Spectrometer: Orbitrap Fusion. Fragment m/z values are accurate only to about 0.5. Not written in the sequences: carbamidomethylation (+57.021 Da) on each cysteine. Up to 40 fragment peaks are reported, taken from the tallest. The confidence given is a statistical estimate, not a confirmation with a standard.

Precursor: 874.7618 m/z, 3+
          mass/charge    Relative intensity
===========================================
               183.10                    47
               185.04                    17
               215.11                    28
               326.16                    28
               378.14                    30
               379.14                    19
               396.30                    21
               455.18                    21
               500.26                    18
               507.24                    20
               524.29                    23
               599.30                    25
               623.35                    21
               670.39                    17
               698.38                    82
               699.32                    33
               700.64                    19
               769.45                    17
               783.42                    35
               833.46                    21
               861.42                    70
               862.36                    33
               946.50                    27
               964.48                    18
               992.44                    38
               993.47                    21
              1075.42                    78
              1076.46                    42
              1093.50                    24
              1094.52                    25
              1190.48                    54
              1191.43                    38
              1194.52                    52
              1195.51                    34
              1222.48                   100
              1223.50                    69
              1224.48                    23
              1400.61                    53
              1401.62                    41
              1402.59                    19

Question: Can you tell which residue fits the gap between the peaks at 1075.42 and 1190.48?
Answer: The gap equals 115.06 and corresponds to aspartate (D), which has a residue mass of 115.03.

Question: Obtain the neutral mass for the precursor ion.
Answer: That works out to 2621.264 Da: (m/z − 1.00728) × 3.

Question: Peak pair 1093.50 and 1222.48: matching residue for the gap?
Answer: Between the peaks lies a gap of 128.98, matching glutamate (E), for which the residue mass is 129.04.

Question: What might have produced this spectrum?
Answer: {"R[Label:13C(6)15N(4)]GFEVVYMTEPIDEYCVQQLK[Label:13C(6)15N(2)]": "99%"}

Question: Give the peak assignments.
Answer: 396.30 y3 +QLK[Label:13C(6)15N(2)]; 524.29 y4 +Q; 623.35 y5 +V; 783.42 y6 +C; 946.50 y7 +Y; 1075.42 y8 +E; 1190.48 y9 +D; 1400.61 y11 +PI; 700.64 y11^2+; 500.26 b4; 599.30 b5 +V; 698.38 b6 +V; 861.42 b7 +Y; 992.44 b8 +M; 1093.50 b9 +T; 1222.48 b10 +E; 378.14 y3-H2O; 507.24 y4-NH3; 670.39 a6; 833.46 a7; 964.48 a8; 699.32 b6 13C; 862.36 b7 13C; 993.47 b8 13C; 1076.46 y8 13C; 1191.43 y9 13C; 1223.50 b10 13C; 1401.62 y11 13C

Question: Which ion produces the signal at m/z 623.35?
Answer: The peak at m/z 623.35 is y5: the last 5 residues (VQQLK), charge 1+.

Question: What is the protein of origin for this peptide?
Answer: Heat shock protein HSP 90-beta (HSP90AB1, P08238), residues 506 to 526.